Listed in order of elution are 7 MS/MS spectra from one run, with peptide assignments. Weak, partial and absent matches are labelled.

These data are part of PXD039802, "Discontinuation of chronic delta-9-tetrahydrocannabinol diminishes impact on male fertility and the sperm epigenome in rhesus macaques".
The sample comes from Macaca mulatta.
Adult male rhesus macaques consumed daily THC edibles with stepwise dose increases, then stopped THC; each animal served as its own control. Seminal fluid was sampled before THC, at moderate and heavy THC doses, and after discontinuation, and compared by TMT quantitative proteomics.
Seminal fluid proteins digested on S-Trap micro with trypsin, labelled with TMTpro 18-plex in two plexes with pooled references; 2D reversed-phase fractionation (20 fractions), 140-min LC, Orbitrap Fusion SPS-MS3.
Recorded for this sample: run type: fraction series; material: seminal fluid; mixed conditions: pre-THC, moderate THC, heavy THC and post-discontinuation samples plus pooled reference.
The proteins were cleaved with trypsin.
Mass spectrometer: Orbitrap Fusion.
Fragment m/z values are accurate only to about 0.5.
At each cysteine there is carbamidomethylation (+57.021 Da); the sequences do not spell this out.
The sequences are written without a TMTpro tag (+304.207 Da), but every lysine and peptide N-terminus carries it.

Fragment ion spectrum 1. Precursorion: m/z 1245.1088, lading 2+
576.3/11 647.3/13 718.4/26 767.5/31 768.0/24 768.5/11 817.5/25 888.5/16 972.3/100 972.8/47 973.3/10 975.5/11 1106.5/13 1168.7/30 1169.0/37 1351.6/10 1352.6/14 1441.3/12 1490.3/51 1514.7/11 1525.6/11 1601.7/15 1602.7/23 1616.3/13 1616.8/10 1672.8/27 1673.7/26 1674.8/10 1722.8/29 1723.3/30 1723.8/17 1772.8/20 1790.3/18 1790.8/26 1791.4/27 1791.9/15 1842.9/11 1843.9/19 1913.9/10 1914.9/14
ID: AAQ[+0.9840]AAVASYNMGSNSLYYFR
Confidence: 85%
Also possible: none in contention
Explained intensity: 26%
Cleavages seen: 8 of 19
Neutral mass: 2488.203 Da
Peak assignments:
576.3 b3
647.3 b4
718.4 b5
817.5 b6
888.5 b7
975.5 b8
1106.5 y9
1351.6 y11
1514.7 y12
1601.7 y13
1672.8 y14
1673.7 y14 M+1
1842.9 y16
1913.9 y17

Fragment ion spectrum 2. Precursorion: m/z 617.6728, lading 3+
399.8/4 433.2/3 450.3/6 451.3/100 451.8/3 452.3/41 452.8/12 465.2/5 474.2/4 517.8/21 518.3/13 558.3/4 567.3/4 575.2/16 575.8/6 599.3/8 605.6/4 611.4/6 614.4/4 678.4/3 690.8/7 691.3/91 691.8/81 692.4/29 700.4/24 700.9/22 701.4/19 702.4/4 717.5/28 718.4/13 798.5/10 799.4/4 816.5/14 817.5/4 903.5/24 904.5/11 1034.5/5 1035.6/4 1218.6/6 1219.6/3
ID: LAEVWMDSYK via the M+1 peak
Confidence: 99%
Also possible: none in contention
Explained intensity: 60%
Cleavages seen: 6 of 9
Neutral mass: 1849.997 Da (M+1 peak)
Peak assignments:
451.3 y1
465.2 y5-H2O 2+
474.2 y5 2+
517.8 b6 2+
558.3 y6-H2O 2+
567.3 y6 2+
575.2 b7 2+
611.4 parent-H2O 3+
614.4 y2
691.3 b9-H2O 2+
700.4 b9 2+
717.5 b4
718.4 b4 M+1
798.5 y4-H2O
816.5 y4
817.5 y4 M+1
903.5 b5
904.5 b5 M+1
1034.5 b6
1035.6 b6 M+1
1218.6 b8-H2O
1219.6 b8-H2O M+1

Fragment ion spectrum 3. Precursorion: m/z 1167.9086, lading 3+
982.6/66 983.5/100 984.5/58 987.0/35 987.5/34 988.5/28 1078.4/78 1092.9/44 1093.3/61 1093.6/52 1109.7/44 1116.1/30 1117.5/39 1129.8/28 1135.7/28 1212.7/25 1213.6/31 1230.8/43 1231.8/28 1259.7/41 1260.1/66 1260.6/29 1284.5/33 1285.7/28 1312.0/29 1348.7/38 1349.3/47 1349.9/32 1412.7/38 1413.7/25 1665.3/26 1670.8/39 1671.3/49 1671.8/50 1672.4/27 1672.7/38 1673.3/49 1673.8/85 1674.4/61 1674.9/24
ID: STVYCNAIAQGGEKEWDFAWEQFR via the M+1 peak
Confidence: 40%
Also possible: STVYCNAIAQGGEKEWDFAWEQ[+0.9840]FR, probability 10%
Neutral mass: 3500.704 Da (M+1 peak)
Peak assignments (top candidate):
983.5 y7
984.5 y7 M+1
1135.7 y16-H2O 2+
1213.6 b8
1259.7 b17 2+
1284.5 y9 or b9
1412.7 b10

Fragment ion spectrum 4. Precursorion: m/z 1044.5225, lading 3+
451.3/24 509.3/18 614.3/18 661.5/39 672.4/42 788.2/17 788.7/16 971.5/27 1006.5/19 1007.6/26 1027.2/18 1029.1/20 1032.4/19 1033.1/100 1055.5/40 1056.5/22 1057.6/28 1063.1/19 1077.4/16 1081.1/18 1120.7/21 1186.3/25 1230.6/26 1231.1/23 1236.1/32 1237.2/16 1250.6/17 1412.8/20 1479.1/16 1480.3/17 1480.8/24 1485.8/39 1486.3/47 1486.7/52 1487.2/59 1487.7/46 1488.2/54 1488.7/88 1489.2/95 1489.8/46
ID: GFYPSDIVVEWASNGQPENTYK + a sodium ion in place of a proton (+21.982 Da) (site open)
Confidence: 40%
Also possible: none in contention
Neutral mass: 3130.546 Da
Peak assignments:
451.3 y1
509.3 b2
614.3 y2
672.4 b3
971.5 b6
1077.4 y6
1081.1 y16 2+
1230.6 y19 2+
1250.6 b20-H2O 2+

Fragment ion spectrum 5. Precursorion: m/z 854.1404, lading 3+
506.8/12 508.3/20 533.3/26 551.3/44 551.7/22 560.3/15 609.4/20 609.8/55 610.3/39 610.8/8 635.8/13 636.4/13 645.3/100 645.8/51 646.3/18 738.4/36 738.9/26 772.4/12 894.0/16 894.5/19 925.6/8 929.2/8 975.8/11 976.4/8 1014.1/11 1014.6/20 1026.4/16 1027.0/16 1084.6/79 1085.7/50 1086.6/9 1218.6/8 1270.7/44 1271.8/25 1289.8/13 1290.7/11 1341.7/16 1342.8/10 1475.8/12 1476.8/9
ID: LIDAETTAVAWPNVAAVSITGR via the M+1 peak
Confidence: 85%
Also possible: none in contention
Explained intensity: 56%
Cleavages seen: 7 of 21
Neutral mass: 2559.399 Da (M+1 peak)
Peak assignments:
533.3 y5
560.3 b8 2+
609.8 b9 2+
635.8 y12 2+
645.3 b10 2+
738.4 b11 2+
894.0 b14 2+
929.2 b15 2+
1014.1 b17 2+
1084.6 y11
1085.7 y11 M+1
1218.6 b9
1270.7 y12
1289.8 b10
1290.7 b10 M+1
1341.7 y13
1342.8 y13 M+1
1475.8 b11
1476.8 b11 M+1

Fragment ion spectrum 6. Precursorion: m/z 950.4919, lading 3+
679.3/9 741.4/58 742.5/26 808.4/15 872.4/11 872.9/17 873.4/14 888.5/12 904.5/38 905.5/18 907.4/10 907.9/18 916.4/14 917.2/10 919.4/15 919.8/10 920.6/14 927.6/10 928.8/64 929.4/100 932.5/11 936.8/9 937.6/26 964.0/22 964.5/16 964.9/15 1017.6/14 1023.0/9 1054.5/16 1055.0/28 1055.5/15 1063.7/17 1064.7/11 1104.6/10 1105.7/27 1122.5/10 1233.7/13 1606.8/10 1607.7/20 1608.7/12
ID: LM[+15.9949]QILWHDEEESLYPAVWLR via the M+1 peak
Confidence: 90%
Also possible: none in contention
Explained intensity: 45%
Cleavages seen: 9 of 19
Neutral mass: 2848.454 Da (M+1 peak)
Peak assignments:
679.3 b8 2+
741.4 y6
742.5 y6 M+1
808.4 b10 2+
872.4 y14 2+
873.4 b11 2+
904.5 y7
905.5 y7 M+1
907.4 b12-H2O 2+
916.4 b12 2+
919.4 b5
964.0 b13-H2O 2+
1017.6 y8
1055.0 b14 2+
1104.6 y9
1105.7 b6
1233.7 y10
1606.8 y13

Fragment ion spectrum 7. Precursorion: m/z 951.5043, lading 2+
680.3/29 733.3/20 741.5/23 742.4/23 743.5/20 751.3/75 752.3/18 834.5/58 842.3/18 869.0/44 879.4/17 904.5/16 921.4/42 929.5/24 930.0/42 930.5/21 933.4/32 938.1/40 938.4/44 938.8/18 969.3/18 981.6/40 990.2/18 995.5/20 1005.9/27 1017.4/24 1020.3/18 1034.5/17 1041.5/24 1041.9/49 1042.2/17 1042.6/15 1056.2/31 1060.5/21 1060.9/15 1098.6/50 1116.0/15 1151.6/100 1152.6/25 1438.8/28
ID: FSLESLGISSLQTSE
Confidence: 70%
Also possible: none in contention
Neutral mass: 1900.994 Da
Peak assignments:
733.3 y7-H2O
751.3 y7
752.3 y7 M+1
921.4 y9
981.6 b6
1034.5 y10
1151.6 b8
1152.6 b8 M+1
1438.8 b11